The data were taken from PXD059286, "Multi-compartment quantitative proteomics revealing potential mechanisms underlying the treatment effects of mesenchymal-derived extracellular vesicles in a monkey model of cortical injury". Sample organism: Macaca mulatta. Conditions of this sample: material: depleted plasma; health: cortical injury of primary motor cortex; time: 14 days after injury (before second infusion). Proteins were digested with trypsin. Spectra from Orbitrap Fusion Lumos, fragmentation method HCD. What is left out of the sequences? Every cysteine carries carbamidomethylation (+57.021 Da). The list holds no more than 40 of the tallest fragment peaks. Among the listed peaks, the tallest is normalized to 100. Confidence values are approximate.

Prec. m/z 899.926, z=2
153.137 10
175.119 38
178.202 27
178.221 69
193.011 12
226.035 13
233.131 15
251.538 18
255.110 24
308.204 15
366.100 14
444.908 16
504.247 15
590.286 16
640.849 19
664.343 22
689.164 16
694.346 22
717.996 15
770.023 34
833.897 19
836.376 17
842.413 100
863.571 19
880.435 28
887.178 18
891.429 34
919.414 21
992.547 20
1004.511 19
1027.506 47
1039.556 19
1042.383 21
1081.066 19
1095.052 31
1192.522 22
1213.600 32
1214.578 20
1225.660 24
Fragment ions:
m/z 175.119: y1 +R
m/z 694.346: y6
m/z 880.435: y7 +W
m/z 1027.506: y8 +F
m/z 1213.600: y9 +W
m/z 842.413: y12++ +RWQ
m/z 919.414: b6
m/z 1192.522: b8 +WS
m/z 590.286: y5-NH3
m/z 833.897: y12-NH3++
m/z 255.110: b2-NH3
m/z 891.429: precursor-NH3++
Likeliest peptide: DRWQWFWSPSTFR
Certainty: confident
PTMs: none
Intensity explained: 42%
Bond coverage: 7 of 12